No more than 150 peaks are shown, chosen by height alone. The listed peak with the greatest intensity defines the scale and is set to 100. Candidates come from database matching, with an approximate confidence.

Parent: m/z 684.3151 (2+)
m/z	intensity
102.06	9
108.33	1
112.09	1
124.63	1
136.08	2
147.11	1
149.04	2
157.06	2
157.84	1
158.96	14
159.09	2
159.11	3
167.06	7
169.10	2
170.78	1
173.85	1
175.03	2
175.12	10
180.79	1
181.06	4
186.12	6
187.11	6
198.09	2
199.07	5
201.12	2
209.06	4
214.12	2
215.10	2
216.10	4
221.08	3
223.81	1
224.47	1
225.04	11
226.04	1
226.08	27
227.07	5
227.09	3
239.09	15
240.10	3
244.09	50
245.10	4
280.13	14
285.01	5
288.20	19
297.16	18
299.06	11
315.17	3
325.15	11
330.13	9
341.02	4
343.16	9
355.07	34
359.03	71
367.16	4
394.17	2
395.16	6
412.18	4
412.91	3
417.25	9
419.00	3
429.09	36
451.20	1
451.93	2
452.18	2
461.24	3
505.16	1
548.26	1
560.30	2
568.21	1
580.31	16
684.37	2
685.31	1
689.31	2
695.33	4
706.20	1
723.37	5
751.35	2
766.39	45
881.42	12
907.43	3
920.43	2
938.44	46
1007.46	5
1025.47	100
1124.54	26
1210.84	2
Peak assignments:
102.06 → a1
112.09 → imm R-NH3
136.08 → imm Y
159.09 → imm W
159.11 → internal VS-CO
169.10 → internal VS-H2O
175.12 → y1
186.12 → internal NV-CO
187.11 → internal VS
214.12 → internal NV
216.10 → a2
226.08 → b2-H2O
227.07 → b2-NH3
227.09 → b2-H2O iso1
244.09 → b2
245.10 → b2 iso1
288.20 → y2
315.17 → a3
325.15 → b3-H2O
343.16 → b3
412.18 → b4-H2O
417.25 → y3
580.31 → y4
766.39 → y5
881.42 → y6
920.43 → y7-H2O
938.44 → y7
1007.46 → y8-H2O
1025.47 → y8
1124.54 → y9
Peptide: ENVSGDWYELR
Reliability: almost certain, 99%
Other candidates: none found
Molecular formula: C60H86N16O21
Calculated mass: 1366.6153 Da
Precursor error: +0.2 ppm
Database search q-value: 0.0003
Protein: A-type ATP synthase subunit A (atpA, A0A060HN08)
Protein's organism: Nitrososphaera viennensis
Observed mass: 1366.616 Da

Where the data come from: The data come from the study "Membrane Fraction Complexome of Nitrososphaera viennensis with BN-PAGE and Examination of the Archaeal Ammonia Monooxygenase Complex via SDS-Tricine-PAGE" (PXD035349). The material is from Nitrososphaera viennensis EN76. Recorded for this sample: strain: EN76; material: membrane fraction; medium: freshwater medium with ammonium chloride and pyruvate; setting: continuous bioreactor culture; extract: n-dodecyl-beta-D-maltoside solubilised membrane proteins, gel bands. Digestion of the proteins employed trypsin. Spectra from Q Exactive HF. The peak lists were processed by MaxQuant, which moves fragments of known charge to their 1+ m/z.